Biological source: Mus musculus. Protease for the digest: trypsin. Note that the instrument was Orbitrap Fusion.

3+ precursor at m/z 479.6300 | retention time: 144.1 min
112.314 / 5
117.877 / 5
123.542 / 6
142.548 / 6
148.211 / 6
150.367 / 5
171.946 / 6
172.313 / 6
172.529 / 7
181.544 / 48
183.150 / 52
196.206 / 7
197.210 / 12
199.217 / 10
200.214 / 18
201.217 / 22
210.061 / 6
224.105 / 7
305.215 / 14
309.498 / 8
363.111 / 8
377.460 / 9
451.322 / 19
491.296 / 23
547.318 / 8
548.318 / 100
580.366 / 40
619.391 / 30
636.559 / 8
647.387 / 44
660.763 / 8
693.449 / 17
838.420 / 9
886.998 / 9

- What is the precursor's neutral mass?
  1435.868 Da, from (m/z − 1.00728) × 3.

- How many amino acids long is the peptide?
  Residue count: 7.

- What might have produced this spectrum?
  {"(tmtpro)-WGVPIEK(tmtpro)": "firm"}

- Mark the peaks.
  548.318 [b2]; 647.387 [b3]; 580.366 [y2]; 619.391 [a3]; 491.296 [b1]; 451.322 [y1]; 693.449 [y3]; 305.215 [tag ion]